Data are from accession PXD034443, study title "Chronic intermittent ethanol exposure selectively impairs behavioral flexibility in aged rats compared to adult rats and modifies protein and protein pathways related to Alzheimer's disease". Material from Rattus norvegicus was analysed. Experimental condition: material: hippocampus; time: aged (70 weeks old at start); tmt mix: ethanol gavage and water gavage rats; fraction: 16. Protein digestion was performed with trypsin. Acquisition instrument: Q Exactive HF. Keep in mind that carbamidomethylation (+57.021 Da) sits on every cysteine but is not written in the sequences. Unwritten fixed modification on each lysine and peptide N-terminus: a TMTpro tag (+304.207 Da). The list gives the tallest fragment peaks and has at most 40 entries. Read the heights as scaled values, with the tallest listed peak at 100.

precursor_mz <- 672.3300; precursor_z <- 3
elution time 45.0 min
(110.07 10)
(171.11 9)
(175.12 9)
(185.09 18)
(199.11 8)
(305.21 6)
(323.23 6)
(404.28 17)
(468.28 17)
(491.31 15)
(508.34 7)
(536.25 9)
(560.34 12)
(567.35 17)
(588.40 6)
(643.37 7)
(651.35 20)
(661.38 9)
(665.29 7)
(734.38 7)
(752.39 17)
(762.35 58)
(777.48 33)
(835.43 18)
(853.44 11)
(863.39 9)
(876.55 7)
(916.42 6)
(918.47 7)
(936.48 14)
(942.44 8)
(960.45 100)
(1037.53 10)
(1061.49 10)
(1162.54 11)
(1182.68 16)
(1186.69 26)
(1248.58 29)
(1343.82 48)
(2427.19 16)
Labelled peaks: 175.12: y1 +R, 536.25: y4 +EMT, 665.29: y5 +E, 762.35: y6 +P, 863.39: y7 +T, 960.45: y8 +P, 1061.49: y9 +T, 1162.54: y10 +T, 404.28: b1 +V, 491.31: b2 +S, 651.35: b3 +C, 752.39: b4 +T, 853.44: b5 +T, 942.44: y8-H2O, 734.38: b4-H2O, 835.43: b5-H2O, 936.48: b6-H2O, 1037.53: b7-H2O, 171.11: int(TP-CO), 199.11: int(TP), 305.21: intact tag
Peptide call: VSCTTTTPTPEEMTR, 0.99
PTMs: only the fixed ones
Theoretical neutral mass: 2013.9672 Da
Mass error: +0.5 ppm
Explained intensity: 56%
Bonds covered: 12 of 14
Neutral mass: 2013.968 Da
Residues the ladder does not order: E12-T14